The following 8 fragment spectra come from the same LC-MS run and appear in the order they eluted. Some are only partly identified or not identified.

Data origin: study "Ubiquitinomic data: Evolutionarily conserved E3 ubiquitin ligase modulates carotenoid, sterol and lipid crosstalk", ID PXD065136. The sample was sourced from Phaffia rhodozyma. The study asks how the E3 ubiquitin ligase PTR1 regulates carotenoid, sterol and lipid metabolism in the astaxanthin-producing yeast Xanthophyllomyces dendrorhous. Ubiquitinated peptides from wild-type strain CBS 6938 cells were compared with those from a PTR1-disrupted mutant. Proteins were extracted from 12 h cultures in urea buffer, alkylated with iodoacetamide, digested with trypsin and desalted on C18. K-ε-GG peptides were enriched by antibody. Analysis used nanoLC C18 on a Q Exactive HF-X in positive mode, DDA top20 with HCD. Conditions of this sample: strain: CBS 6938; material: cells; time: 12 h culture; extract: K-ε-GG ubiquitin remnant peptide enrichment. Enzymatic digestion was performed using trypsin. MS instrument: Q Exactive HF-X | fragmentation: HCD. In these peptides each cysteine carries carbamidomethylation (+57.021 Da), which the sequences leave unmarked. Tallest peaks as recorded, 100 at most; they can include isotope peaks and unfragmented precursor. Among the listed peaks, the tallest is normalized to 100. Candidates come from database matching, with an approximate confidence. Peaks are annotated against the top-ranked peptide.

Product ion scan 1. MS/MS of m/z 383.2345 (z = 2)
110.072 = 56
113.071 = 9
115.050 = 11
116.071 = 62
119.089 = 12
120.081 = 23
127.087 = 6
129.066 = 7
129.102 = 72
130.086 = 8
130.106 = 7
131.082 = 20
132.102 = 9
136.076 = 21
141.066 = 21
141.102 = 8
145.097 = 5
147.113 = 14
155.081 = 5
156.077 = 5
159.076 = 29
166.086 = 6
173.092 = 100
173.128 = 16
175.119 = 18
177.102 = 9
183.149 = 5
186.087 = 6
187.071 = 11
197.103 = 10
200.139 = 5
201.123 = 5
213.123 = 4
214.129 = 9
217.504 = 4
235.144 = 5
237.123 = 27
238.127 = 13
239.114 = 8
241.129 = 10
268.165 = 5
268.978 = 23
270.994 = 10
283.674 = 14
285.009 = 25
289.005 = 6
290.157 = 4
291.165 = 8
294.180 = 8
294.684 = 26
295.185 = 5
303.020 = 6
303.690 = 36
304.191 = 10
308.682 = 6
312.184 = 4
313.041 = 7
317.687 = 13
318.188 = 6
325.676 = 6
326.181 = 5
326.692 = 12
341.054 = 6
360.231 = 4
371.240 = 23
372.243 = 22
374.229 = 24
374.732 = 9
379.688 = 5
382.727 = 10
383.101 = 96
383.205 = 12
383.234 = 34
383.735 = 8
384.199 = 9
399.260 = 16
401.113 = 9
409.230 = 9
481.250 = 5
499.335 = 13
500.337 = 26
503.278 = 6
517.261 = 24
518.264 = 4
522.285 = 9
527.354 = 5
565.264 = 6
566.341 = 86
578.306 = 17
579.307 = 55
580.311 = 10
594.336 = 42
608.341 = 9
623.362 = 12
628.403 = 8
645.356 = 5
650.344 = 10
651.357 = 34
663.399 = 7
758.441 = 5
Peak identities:
| m/z | ion |
|---|---|
| 110.07 | imm H |
| 383.23 | prec++ |
| 374.23 | prec-H2O++ |
| 399.26 | y4 |
| 317.69 | b6++ |
| 132.10 | y1 |
| 374.73 | prec-H2O++ 13C |
| 239.11 | b2 |
| 628.40 | y6 |
| 383.74 | prec++ 13C |
| 308.68 | b6-H2O++ |
| 318.19 | b6++ 13C |
| 527.35 | y5 |
Match: HTKPGLL
Estimated confidence: low

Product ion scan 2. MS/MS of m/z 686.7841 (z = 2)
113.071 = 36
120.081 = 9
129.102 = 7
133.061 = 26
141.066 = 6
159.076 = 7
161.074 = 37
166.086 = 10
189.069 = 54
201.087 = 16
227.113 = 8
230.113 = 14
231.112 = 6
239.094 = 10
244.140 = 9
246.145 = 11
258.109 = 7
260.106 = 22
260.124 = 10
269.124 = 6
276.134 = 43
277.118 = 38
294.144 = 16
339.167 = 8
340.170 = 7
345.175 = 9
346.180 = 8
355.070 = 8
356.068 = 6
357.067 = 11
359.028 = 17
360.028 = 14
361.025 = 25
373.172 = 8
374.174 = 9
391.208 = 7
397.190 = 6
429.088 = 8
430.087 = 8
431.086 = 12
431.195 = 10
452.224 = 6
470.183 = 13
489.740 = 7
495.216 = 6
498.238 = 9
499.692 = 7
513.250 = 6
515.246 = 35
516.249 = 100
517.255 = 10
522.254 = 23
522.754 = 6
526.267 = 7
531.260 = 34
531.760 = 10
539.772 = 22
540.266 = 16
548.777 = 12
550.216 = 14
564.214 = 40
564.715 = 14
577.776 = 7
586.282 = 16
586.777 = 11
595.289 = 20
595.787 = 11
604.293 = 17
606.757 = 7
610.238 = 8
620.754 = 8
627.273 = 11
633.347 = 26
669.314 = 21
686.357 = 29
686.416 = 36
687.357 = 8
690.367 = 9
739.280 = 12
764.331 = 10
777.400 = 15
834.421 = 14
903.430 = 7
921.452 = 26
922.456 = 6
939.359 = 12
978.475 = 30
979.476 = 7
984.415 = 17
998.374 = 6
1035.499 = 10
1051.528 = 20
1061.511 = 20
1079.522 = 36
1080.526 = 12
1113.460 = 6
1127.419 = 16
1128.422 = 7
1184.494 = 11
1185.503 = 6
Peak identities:
| m/z | ion |
|---|---|
| 189.07 | b2 |
| 564.21 | b10++ |
| 161.07 | a2 |
| 133.06 | y1 |
| 260.11 | b3 |
| 984.42 | y8 |
| 1127.42 | b10 |
| 564.72 | b10++ 13C |
| 1184.49 | y10 |
| 627.27 | y5 |
| 246.15 | y2 |
| 764.33 | y6 |
| 620.75 | b11++ |
| 499.69 | b9++ |
| 258.11 | internal AEG |
| 1128.42 | b10 13C |
| 495.22 | internal HDEL |
| 998.37 | b9 |
| 1113.46 | y9 |
| 1185.50 | y10 13C |
Match: GMAEGYHHDELN
Estimated confidence: very high

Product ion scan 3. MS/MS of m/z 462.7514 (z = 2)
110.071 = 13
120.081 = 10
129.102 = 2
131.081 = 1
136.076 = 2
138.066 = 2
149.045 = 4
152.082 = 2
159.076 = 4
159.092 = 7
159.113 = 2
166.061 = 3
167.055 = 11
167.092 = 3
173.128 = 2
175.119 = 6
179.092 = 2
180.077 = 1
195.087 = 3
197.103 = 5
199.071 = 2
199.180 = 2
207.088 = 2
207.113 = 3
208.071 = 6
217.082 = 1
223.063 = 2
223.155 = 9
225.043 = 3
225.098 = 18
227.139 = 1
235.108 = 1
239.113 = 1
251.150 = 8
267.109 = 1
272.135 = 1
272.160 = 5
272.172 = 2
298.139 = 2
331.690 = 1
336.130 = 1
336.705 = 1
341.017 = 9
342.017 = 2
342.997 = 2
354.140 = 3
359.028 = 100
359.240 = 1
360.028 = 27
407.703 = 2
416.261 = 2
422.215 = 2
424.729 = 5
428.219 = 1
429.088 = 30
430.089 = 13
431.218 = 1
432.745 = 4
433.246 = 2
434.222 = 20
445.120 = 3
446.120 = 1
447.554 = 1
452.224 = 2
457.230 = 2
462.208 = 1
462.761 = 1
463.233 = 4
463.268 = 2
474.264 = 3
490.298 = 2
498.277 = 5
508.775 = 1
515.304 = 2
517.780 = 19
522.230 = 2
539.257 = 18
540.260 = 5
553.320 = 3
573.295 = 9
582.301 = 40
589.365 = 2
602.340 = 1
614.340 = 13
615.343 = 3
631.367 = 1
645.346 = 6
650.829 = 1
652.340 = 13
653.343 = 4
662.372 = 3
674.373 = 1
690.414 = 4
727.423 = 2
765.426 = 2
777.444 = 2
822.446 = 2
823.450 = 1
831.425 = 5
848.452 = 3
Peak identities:
| m/z | ion |
|---|---|
| 539.26 | y4 |
| 652.34 | y5 |
| 175.12 | y1 |
| 272.16 | b3 |
| 540.26 | y4 13C |
| 653.34 | y5 13C |
| 159.08 | b2 |
| 452.22 | y3 |
| 136.08 | imm Y |
| 522.23 | y4-NH3 |
| 765.43 | y6 |
| 822.45 | y7 |
| 272.14 | y2-NH3 |
| 131.08 | a2 |
| 823.45 | y7 13C |
Match: TGLISYNR at M+1
Estimated confidence: high

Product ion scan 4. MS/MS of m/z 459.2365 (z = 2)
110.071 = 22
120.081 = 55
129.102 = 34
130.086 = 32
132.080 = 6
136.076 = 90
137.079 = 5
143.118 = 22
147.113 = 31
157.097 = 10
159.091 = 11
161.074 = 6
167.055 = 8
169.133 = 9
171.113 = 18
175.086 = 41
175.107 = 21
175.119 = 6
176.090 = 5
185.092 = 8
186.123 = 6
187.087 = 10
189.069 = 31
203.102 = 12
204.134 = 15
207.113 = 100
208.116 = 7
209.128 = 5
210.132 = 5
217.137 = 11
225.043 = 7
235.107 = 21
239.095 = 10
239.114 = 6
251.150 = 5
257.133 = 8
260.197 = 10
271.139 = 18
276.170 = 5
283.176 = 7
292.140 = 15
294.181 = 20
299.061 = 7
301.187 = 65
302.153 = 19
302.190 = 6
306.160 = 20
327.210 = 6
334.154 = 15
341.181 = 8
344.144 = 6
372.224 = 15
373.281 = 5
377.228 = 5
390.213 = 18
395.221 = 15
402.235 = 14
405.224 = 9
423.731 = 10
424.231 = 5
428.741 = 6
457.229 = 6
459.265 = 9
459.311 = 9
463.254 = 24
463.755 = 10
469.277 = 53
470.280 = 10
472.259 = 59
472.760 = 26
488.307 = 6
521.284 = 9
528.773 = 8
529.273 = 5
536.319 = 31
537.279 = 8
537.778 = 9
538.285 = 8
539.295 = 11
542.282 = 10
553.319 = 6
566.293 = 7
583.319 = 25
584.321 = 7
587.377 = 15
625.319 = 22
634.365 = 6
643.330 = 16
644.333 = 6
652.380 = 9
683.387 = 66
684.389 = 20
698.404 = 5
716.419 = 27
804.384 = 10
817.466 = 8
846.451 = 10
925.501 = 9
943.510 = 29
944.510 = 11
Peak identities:
| m/z | ion |
|---|---|
| 120.08 | imm F |
| 469.28 | y4 |
| 129.10 | y1-H2O |
| 130.09 | y1-NH3 |
| 147.11 | y1 |
| 583.32 | y5 |
| 306.16 | a2 |
| 334.15 | b2 |
| 372.22 | y3 |
| 159.09 | imm W |
| 470.28 | y4 13C |
| 566.29 | y5-NH3 |
| 584.32 | y5 13C |
Match: FWNPPQK at M+1
Estimated confidence: moderate

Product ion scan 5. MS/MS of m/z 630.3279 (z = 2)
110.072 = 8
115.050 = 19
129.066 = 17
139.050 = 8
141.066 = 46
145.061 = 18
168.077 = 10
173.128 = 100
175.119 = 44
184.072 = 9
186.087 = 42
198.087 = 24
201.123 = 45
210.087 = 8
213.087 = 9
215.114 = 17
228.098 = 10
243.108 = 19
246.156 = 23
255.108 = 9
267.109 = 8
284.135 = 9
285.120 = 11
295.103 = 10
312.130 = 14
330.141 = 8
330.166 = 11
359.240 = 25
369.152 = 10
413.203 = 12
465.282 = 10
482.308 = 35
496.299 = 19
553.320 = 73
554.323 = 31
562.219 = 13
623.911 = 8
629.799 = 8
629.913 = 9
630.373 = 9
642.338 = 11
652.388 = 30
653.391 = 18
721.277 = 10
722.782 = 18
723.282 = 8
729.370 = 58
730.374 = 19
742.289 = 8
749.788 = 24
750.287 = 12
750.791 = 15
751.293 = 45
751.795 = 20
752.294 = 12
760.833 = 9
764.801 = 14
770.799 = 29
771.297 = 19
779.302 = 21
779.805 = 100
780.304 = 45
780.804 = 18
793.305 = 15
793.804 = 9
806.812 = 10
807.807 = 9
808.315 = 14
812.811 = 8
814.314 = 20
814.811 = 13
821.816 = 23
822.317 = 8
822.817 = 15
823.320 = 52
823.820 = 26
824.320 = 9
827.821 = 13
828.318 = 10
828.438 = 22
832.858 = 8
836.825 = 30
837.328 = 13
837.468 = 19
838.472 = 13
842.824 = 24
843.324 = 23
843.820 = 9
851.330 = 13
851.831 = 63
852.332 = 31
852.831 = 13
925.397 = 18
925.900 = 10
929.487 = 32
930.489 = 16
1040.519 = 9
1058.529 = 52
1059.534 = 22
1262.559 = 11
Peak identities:
| m/z | ion |
|---|---|
| 173.13 | a2 |
| 729.37 | y6 |
| 1058.53 | y9 |
| 201.12 | b2 |
| 175.12 | y1 |
| 482.31 | y4 |
| 929.49 | y8 |
| 1059.53 | y9 13C |
| 828.44 | y7 |
| 730.37 | y6 13C |
| 930.49 | y8 13C |
| 413.20 | b4-H2O |
| 642.34 | y5 |
| 330.17 | b3 |
| 465.28 | y4-NH3 |
| 1040.52 | y9-H2O |
Match: TVETVSCPPIR at M+1
Estimated confidence: very high

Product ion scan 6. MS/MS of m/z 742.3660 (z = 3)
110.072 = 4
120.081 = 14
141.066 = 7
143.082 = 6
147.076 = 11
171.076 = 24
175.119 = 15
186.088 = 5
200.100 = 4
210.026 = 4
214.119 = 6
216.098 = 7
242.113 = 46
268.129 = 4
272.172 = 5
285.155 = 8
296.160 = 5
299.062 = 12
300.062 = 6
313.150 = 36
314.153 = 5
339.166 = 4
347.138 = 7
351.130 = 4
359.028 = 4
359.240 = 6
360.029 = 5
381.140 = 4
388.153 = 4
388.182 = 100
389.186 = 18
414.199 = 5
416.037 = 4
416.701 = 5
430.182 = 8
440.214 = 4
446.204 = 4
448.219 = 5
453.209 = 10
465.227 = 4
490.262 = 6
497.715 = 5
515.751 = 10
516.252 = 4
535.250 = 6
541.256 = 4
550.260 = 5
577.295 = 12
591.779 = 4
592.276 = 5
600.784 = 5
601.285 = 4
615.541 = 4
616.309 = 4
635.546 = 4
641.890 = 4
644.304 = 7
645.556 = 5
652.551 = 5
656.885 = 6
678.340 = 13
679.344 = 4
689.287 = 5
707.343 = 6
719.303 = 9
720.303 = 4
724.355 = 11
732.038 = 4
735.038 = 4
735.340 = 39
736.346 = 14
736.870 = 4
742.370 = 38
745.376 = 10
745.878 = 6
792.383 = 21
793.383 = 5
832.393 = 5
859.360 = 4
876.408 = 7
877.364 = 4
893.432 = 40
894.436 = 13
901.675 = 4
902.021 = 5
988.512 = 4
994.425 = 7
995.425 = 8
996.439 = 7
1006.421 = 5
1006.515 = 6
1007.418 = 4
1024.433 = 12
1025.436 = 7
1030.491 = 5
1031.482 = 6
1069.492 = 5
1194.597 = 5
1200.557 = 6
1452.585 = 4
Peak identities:
| m/z | ion |
|---|---|
| 388.18 | y7-NH3++ |
| 893.43 | y8 |
| 735.34 | b7 |
| 792.38 | y7 |
| 175.12 | y1 |
| 736.35 | b7 13C |
| 678.34 | y6 |
| 894.44 | y8 13C |
| 577.30 | y5 |
| 453.21 | b4 |
| 745.38 | y14++ |
| 515.75 | b10++ |
| 876.41 | y8-NH3 |
| 216.10 | internal TN |
| 745.88 | y14++ 13C |
| 1006.52 | y9 |
| 1200.56 | b12-H2O |
| 707.34 | a7 |
| 490.26 | y4 |
| 600.78 | b12-H2O++ |
| 793.38 | y7 13C |
| 186.09 | internal AN |
| 296.16 | internal PPT |
| 416.70 | b8++ |
| 832.39 | b8 |
| 550.26 | b5 |
| 1030.49 | b10 |
| 1194.60 | y11 |
| 679.34 | y6 13C |
| 601.29 | b12-H2O++ 13C |
| 516.25 | b10++ 13C |
| 988.51 | y9-H2O |
| 736.87 | y14-NH3++ |
| 465.23 | b9++ |
| 110.07 | imm H |
Match: TVDHPANPPTSTLTNTSTVDR at M+1
Estimated confidence: very high

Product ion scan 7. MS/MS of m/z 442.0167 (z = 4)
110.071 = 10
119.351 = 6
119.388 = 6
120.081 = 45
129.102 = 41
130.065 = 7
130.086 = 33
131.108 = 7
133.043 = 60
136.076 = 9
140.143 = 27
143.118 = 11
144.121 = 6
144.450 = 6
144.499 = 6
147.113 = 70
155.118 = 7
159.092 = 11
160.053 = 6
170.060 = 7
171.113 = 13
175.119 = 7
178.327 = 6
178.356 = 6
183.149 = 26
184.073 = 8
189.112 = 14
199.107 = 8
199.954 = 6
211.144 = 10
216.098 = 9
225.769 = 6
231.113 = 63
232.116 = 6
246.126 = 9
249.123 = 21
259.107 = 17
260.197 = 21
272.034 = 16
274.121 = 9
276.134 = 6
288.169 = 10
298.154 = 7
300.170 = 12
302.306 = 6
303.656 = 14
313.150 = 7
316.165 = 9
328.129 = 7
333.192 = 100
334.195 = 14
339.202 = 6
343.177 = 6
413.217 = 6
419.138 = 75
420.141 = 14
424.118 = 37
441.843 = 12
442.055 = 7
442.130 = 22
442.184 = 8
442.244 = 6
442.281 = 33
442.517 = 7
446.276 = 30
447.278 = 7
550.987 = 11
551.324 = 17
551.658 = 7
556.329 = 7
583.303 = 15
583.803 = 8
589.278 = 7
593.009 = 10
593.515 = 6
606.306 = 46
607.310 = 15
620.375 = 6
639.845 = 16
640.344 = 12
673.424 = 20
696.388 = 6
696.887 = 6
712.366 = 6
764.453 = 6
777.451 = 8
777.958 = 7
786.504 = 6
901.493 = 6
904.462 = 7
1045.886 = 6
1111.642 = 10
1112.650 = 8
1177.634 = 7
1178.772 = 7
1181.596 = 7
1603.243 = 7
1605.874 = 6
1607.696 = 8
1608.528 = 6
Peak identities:
| m/z | ion |
|---|---|
| 147.11 | y1 |
| 129.10 | y1-H2O |
| 130.09 | y1-NH3 |
| 183.15 | a2 |
| 260.20 | y2 |
| 551.32 | y14+++ 13C |
| 639.85 | b11++ |
| 640.34 | b11++ 13C |
| 550.99 | y14+++ |
| 1111.64 | y9 |
| 211.14 | b2 |
| 110.07 | imm H |
| 136.08 | imm Y |
| 1112.65 | y9 13C |
| 777.45 | y13++ |
| 551.66 | y14+++ 13C2 |
| 777.96 | y13++ 13C |
| 556.33 | y9++ |
| 696.39 | b12++ |
| 696.89 | b12++ 13C |
| 764.45 | y6 |
| 620.38 | y10++ |
Match: LPTNVKPLHYDIILK at M+1
Estimated confidence: very high

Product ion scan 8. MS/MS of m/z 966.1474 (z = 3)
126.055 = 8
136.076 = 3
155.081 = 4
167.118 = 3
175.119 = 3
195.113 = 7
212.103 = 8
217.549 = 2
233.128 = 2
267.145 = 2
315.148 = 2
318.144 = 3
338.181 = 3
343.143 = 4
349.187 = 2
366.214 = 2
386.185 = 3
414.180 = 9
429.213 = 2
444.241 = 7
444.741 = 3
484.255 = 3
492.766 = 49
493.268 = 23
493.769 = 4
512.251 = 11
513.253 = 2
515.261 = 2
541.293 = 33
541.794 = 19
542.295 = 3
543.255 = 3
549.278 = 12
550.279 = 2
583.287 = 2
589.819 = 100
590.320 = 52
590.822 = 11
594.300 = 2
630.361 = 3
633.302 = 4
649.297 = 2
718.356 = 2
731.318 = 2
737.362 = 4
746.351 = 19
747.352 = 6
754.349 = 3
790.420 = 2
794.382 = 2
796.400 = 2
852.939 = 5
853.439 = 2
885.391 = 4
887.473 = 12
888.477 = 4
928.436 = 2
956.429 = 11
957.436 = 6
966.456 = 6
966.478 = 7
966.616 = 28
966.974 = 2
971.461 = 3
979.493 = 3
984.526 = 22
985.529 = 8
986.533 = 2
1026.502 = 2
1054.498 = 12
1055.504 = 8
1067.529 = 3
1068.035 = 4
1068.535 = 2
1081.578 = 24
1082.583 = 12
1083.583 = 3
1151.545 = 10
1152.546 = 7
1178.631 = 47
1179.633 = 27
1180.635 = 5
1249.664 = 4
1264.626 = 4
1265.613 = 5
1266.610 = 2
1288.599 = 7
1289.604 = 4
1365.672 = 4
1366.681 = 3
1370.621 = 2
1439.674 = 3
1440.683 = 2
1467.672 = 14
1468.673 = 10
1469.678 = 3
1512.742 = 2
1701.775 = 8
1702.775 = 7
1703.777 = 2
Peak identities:
| m/z | ion |
|---|---|
| 589.82 | y12++ |
| 590.32 | y12++ 13C |
| 492.77 | y10++ |
| 1178.63 | y12 |
| 541.29 | y11++ |
| 1179.63 | y12 13C |
| 1081.58 | y11 |
| 493.27 | y10++ 13C |
| 984.53 | y10 |
| 541.79 | y11++ 13C |
| 746.35 | b7 |
| 1082.58 | y11 13C |
| 549.28 | y5 |
| 887.47 | y9 |
| 590.82 | y12++ 13C2 |
| 512.25 | internal PPPGY |
| 985.53 | y10 13C |
| 212.10 | internal PGG |
| 195.11 | internal PP |
| 1288.60 | b12 |
| 444.24 | y9++ |
| 747.35 | b7 13C |
| 1180.64 | y12 13C2 |
| 888.48 | y9 13C |
| 155.08 | internal PG |
| 1289.60 | b12 13C |
| 493.77 | y10++ 13C2 |
| 1249.66 | y13 |
| 543.26 | internal PGYPQ |
| 136.08 | imm Y |
| 542.30 | y11++ 13C2 |
| 444.74 | y9++ 13C |
| 1083.58 | y11 13C2 |
| 167.12 | internal PP-CO |
| 484.26 | y10-NH3++ |
| 971.46 | b9 |
| 318.14 | internal PGY |
| 338.18 | y2 |
| 175.12 | y1 |
| 718.36 | a7 |
| 349.19 | internal PPPG |
| 583.29 | b6 |
| 513.25 | internal PPPGY 13C |
| 550.28 | y5 13C |
| 429.21 | b4 |
| 790.42 | y8 |
| 986.53 | y10 13C2 |
Match: YAPPPGYPQGPYPGGM(ox)APPPPGAIPGGYR at M+1
Estimated confidence: high